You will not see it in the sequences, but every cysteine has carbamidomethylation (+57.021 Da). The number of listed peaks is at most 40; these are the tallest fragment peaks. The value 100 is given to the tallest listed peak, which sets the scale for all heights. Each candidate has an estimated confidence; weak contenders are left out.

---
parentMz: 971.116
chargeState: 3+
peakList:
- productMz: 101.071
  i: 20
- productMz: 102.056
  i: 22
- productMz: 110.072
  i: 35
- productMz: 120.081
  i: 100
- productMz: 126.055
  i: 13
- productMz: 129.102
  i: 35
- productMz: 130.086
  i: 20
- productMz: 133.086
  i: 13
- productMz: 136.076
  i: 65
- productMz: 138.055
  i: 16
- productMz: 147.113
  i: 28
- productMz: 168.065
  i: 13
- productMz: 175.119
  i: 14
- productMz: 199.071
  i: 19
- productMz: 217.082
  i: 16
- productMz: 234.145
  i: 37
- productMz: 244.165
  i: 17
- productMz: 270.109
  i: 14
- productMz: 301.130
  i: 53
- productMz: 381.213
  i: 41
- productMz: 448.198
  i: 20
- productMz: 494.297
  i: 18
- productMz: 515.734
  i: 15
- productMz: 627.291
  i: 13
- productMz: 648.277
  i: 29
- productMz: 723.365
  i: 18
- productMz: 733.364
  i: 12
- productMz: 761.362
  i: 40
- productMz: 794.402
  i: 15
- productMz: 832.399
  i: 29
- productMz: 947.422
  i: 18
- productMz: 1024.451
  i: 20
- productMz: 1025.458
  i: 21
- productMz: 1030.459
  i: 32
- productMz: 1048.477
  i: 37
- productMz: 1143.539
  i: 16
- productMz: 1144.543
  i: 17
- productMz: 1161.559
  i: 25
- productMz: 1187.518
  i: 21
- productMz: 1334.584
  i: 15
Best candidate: YHFEALADTLISSEFYDDANDLFSK
Match confidence: near certain, 99%
Formula: C133H187N29O45; Share of listed intensity explained: 87%; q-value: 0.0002; From protein: Complement C8 alpha chain (C8a, D3ZWD6); Protein positions: 215-239; Protein's organism: Rattus norvegicus; Observed mass: 2910.326 Da; Order not shown by the fragments: Y1-H2, E4-A5, I11-E14, N20-D21
Assigned peaks:
- immonium E, 102.056
- immonium H, 110.072
- immonium F, 120.081
- y1-H2O, 129.102
- y1-NH3, 130.086
- immonium Y, 136.076
- y1, 147.113
- internal DT-H2O, 199.071
- internal DT, 217.082
- y2, 234.145
- b2, 301.130
- y3, 381.213
- b3, 448.198
- y4, 494.297
- b9-H2O^2, 515.734
- b5, 648.277
- y6, 723.365
- a6, 733.364
- b6, 761.362
- y7, 794.402
- b7, 832.399
- b8, 947.422
- y9, 1024.451
- y9 isotope, 1025.458
- b9-H2O, 1030.459
- b9, 1048.477
- b10-H2O, 1143.539
- b10-H2O isotope, 1144.543
- b10, 1161.559
- y10, 1187.518
- y11, 1334.584

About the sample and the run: Organism: Rattus norvegicus. Scent marks, urine or clitoral gland extracts diluted in 25 mM ammonium bicarbonate, in-solution trypsin digestion; nanoLC C18 (50 cm) 3-40% acetonitrile gradient, Q Exactive or Q Exactive HF, DDA top-10 HCD, label-free quantification. The sample: method: nanoLC-MS/MS, data-dependent acquisition, label-free. Digestion protease: trypsin.